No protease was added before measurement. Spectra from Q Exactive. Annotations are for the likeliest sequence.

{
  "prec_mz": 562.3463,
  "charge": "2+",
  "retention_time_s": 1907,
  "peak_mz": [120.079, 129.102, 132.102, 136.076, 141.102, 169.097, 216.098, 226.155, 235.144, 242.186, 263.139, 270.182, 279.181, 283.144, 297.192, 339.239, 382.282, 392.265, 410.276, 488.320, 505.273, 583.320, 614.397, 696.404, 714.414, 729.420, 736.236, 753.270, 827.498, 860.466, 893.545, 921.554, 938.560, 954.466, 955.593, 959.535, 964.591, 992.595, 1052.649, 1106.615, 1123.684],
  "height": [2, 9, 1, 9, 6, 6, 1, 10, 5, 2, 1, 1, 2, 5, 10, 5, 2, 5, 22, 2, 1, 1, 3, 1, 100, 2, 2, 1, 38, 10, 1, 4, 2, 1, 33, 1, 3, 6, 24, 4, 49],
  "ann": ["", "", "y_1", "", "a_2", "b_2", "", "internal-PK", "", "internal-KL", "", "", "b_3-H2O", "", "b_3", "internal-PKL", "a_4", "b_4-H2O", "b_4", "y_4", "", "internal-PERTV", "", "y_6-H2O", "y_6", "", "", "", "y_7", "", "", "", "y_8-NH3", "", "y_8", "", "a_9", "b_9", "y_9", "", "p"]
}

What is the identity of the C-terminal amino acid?
L/I, leucine or isoleucine.

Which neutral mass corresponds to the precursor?
1122.678 Da, calculated as (m/z − 1.00728) × 2.

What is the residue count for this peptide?
It contains 10 residues.

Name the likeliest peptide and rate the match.
  APKLPERTVL (confidence 0.99)
Another precursor seems to contribute: YVMDTRPKL/2 at m/z 561.80, with b_2 263.139, y_5 614.397, y_6 729.420, y_7 860.466, y_8 959.535